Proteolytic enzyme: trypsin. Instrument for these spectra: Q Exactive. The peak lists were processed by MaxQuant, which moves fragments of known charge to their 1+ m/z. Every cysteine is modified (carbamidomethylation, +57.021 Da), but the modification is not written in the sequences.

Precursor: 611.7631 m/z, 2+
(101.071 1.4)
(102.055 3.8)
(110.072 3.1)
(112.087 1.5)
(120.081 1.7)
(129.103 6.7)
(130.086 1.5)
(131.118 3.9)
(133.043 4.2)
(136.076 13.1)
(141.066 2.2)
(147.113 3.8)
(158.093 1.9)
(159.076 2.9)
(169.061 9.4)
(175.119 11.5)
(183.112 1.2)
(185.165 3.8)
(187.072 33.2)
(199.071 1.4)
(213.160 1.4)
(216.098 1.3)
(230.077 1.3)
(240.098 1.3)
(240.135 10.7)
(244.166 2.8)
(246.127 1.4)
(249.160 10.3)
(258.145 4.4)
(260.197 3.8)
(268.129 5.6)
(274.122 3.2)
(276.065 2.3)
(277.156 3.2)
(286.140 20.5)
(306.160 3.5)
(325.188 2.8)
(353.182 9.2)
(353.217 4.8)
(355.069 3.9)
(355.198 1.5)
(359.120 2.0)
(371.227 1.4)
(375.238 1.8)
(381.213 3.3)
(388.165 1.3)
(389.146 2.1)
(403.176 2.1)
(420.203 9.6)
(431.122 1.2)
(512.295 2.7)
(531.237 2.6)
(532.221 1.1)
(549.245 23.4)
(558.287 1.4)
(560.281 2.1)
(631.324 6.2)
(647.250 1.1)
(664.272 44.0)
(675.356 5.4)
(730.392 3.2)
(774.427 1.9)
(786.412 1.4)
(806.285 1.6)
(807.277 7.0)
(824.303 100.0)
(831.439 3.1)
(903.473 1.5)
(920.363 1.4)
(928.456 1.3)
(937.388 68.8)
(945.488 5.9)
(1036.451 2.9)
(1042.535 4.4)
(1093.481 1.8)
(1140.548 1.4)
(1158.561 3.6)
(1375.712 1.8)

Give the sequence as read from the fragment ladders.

Given a precursor m/z of 611.7631 and a charge of 2+, the neutral mass equals 1221.512 Da.

y ions: C-terminus first, starting mass water plus a proton (19.018):
y1 175.119: +156.101 = R
y2 306.160: +131.041 = M
y3 420.203: +114.043 = N
y4 549.245: +129.042 = E
y5 664.272: +115.027 = D
y6 824.303: +160.031 = C(+57.02)
y7 937.388: +113.085 = L/I
y8 1036.451: +99.063 = V
y9 1093.481: +57.030 = G
Step from the last y ion to MH+: 129.04 = E

b ladder, starting at 1.007 for a proton, read from the N-terminus:
b ion 187.072: +186.065 = tentatively W, or A + D, or E + G, order unknown
b ion 286.140: +99.068 = V

The matched peptide is EGVLCDENMR, calculated mass 1221.512 Da. Telling L from I takes more than these masses.

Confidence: 0.99
Annotated peaks: y1 = 175.119 | y2 = 306.160 | y3 = 420.203 | y4 = 549.245 | y5 = 664.272 | y6 = 824.303 | y7 = 937.388 | y8 = 1036.451 | y9 = 1093.481 | b2 = 187.072 | b3 = 286.140 | y1-NH3 = 158.093 | y3-NH3 = 403.176 | y4-H2O = 531.237 | y4-NH3 = 532.221 | y5-NH3 = 647.250 | y6-H2O = 806.285 | y6-NH3 = 807.277 | y7-NH3 = 920.363 | b2-H2O = 169.061 | b3-H2O = 268.129 | b4-H2O = 381.213 | a1 = 102.055 | a2 = 159.076 | a3 = 258.145 | int(VL-CO) = 185.165 | int(VL) = 213.160 | int(LC-CO) = 246.127 | int(LC) = 274.122 | int(CD) = 276.065 | int(DEN) = 359.120 | int(LCD) = 389.146 | imm. R-NH3 = 112.087 | imm. C(cam) = 133.043